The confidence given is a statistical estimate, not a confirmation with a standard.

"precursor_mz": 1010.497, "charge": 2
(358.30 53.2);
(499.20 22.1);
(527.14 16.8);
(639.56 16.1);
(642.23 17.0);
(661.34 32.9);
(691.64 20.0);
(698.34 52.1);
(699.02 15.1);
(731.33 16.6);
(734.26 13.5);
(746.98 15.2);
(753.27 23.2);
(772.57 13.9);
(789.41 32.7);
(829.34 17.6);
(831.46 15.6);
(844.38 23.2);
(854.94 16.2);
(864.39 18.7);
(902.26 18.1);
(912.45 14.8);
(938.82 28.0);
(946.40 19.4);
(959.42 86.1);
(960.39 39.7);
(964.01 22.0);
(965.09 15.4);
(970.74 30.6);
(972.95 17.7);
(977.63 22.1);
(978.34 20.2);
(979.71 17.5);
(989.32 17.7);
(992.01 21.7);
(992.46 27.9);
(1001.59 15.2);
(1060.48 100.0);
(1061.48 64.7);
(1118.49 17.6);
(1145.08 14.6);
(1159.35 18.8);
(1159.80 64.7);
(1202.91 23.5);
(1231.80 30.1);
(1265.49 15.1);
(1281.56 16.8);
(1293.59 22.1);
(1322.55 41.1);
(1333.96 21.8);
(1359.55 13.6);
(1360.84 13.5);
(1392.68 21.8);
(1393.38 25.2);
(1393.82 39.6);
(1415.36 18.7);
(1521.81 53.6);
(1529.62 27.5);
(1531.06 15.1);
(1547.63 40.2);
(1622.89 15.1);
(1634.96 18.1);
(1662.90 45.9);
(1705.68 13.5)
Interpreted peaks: y3 +PNK (358.30), y6 +TSD (661.34), y7 +Q (789.41), y8 +L (902.26), y9 +G (959.42), y10 +T (1060.48), y11 +V (1159.80), y12 +Y (1322.55), y13 +A (1393.82), y14 +Q (1521.81), y15 +L (1634.96), y16 +A (1705.68), b5 (499.20), b7 +QA (698.34), b11 (1118.49), b12 +L (1231.80), b13 +Q (1359.55), b15 +TS (1547.63), b16 +D (1662.90), b8-17 (844.38), b15-18 (1529.62), parent-18^2 (1001.59)
Matches:
- DQAALQAYVTGLQTSDPNK | very high, 99%
PTMs: none
Formula: C86H138N24O32
Theoretical neutral mass: 2018.9909 Da
Explained intensity: 50%
Backbone bonds with an ion: 13 of 18
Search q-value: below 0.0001
Taxon: Prymnesium parvum
Measured neutral mass: 2018.979 Da
Order not fixed by the main ion series: D1-A3, T14-S15, P17-K19

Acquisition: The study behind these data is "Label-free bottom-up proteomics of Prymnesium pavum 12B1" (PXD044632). Sampled organism(s): Prymnesium parvum. Experimental condition: strain: 12B1; material: lyophilized cell pellet; extract: tryptic peptides (urea/SDS lysate). Cleavage enzyme: trypsin. Instrument: Orbitrap Fusion, CID. Fragment m/z values are accurate only to about 0.5.